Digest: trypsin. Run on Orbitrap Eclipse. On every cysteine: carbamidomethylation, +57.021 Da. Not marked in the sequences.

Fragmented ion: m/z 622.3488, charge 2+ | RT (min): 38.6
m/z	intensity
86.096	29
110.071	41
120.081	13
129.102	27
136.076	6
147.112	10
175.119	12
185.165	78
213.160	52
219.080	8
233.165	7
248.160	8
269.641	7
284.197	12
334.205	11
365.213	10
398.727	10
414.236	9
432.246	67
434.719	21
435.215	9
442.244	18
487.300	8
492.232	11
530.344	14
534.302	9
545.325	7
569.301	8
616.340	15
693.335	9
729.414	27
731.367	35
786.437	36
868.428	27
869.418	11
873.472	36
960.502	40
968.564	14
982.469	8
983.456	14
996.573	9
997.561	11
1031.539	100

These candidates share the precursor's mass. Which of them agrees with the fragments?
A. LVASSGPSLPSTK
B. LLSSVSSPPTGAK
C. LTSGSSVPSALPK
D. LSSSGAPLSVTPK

Option A, LVASSGPSLPSTK.

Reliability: very strong, 99%
Identified fragments: [(86.096, "imm. L/I"), (129.102, "y1-18"), (147.112, "y1"), (185.165, "a2"), (213.160, "b2"), (248.160, "y2"), (284.197, "b3"), (365.213, "y7^2+"), (414.236, "y4-18"), (432.246, "y4"), (545.325, "y5"), (729.414, "y7"), (786.437, "y8"), (873.472, "y9"), (960.502, "y10"), (1031.539, "y11")]